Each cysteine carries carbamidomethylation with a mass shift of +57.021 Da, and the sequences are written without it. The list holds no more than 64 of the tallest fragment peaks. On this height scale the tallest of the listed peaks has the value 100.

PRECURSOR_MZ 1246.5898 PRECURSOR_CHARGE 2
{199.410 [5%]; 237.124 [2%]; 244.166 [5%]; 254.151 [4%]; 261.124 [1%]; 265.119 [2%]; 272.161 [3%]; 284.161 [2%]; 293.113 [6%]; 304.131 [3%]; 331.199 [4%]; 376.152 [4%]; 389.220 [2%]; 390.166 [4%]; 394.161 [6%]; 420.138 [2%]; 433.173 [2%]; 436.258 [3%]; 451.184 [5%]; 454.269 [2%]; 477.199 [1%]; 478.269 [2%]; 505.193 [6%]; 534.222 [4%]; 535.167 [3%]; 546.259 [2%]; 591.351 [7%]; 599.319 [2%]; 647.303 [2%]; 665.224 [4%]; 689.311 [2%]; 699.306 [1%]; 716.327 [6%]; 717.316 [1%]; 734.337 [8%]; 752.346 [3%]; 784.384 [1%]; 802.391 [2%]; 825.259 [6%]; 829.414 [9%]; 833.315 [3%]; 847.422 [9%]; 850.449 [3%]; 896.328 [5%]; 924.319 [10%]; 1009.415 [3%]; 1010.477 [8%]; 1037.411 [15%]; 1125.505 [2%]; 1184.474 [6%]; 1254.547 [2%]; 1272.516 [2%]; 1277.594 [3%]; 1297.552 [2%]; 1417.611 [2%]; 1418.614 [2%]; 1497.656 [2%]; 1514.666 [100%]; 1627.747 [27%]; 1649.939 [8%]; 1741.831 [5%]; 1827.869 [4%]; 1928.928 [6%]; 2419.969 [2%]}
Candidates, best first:
1. IGTYETSILPYEDCCVLFSPK, almost certain, 99%
PTMs: only the fixed ones | Formula: C112H170N24O36S2 | Monoisotopic mass: 2491.1651 Da | Mass error: -0.0 ppm | Backbone bonds with an ion: 15 of 20 | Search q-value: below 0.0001 | Residues the ladder does not order: I1-T3, Y4-E5, C15-V16, P20-K21
Annotated peaks:
{199.410 [5%] [?]; 237.124 [2%] [TY-CO internal]; 244.166 [5%] [y2]; 254.151 [4%] [b3-H2O]; 261.124 [1%] [PY internal]; 265.119 [2%] [TY internal]; 272.161 [3%] [b3]; 284.161 [2%] [?]; 293.113 [6%] [YE internal]; 304.131 [3%] [?]; 331.199 [4%] [y3]; 376.152 [4%] [TYE-H2O internal]; 389.220 [2%] [?]; 390.166 [4%] [PYE internal]; 394.161 [6%] [TYE internal]; 420.138 [2%] [CCV internal]; 433.173 [2%] [?]; 436.258 [3%] [?]; 451.184 [5%] [GTYE internal]; 454.269 [2%] [?]; 477.199 [1%] [?]; 478.269 [2%] [y4]; 505.193 [6%] [PYED internal]; 534.222 [4%] [?]; 535.167 [3%] [DCCV internal]; 546.259 [2%] [b5-H2O]; 591.351 [7%] [y5]; 599.319 [2%] [?]; 647.303 [2%] [b6-H2O]; 665.224 [4%] [PYEDC internal]; 689.311 [2%] [?]; 699.306 [1%] [?]; 716.327 [6%] [?]; 717.316 [1%] [?]; 734.337 [8%] [b7-H2O]; 752.346 [3%] [b7]; 784.384 [1%] [?]; 802.391 [2%] [?]; 825.259 [6%] [PYEDCC internal]; 829.414 [9%] [?]; 833.315 [3%] [?]; 847.422 [9%] [b8-H2O]; 850.449 [3%] [y7]; 896.328 [5%] [?]; 924.319 [10%] [?]; 1009.415 [3%] [?]; 1010.477 [8%] [y8]; 1037.411 [15%] [?]; 1125.505 [2%] [y9]; 1184.474 [6%] [?]; 1254.547 [2%] [y10]; 1272.516 [2%] [?]; 1277.594 [3%] [?]; 1297.552 [2%] [?]; 1417.611 [2%] [y11]; 1418.614 [2%] [y11 13C]; 1497.656 [2%] [?]; 1514.666 [100%] [y12]; 1627.747 [27%] [y13]; 1649.939 [8%] [?]; 1741.831 [5%] [?]; 1827.869 [4%] [y15]; 1928.928 [6%] [y16]; 2419.969 [2%] [?]}

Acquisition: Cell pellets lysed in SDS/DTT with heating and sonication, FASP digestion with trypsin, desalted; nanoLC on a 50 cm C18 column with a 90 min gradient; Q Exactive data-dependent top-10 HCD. Proteins were cut into peptides with trypsin. Mass spectrometer used: Q Exactive.